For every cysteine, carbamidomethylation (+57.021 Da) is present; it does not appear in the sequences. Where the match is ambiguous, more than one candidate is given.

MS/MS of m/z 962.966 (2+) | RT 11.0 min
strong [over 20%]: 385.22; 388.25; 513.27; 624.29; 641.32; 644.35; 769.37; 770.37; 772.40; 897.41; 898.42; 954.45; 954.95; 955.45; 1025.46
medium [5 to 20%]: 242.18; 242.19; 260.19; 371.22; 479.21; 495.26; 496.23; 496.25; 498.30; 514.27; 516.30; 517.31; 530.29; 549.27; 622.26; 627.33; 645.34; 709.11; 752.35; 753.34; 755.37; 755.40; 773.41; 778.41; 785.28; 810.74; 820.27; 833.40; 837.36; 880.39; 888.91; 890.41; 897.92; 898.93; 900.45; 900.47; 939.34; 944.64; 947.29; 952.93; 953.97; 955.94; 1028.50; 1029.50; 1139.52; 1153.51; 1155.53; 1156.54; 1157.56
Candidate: QQQQQQQQQQQQQLQ
ID confidence: 45%
Runners-up: QQQQQQQQQQQQQQL, 45%
More than one sequence is compatible with the scan.
Observed mass: 1923.917 Da
Peak annotations (best match): 242.18: y2-H2O; 260.19: y2; 371.22: y3-NH3; 385.22: b3; 388.25: y3; 495.26: b4-H2O; 498.30: y4-H2O; 513.27: b4; 514.27: b4 iso1; 516.30: y4; 624.29: b5-NH3; 627.33: y5-NH3; 641.32: b5; 644.35: y5; 645.34: y5 iso1; 752.35: b6-NH3; 755.37: y6-NH3; 769.37: b6; 772.40: y6; 773.41: y6 iso1; 880.39: b7-NH3; 897.41: b7; 900.47: y7; 954.45: parent-H2O 2+; 954.95: parent-NH3 2+; 1025.46: b8; 1028.50: y8; 1029.50: y8 iso1; 1139.52: y9-NH3; 1153.51: b9; 1156.54: y9

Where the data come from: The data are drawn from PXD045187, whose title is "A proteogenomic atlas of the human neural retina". The analysed material came from Homo sapiens. Sample details: material: neural retina; clinical group: healthy (no visual impairment). Protease for the digest: chymotrypsin. MS/MS acquired on timsTOF Pro 2. MS2 resolution: low (0.5 m/z tolerance).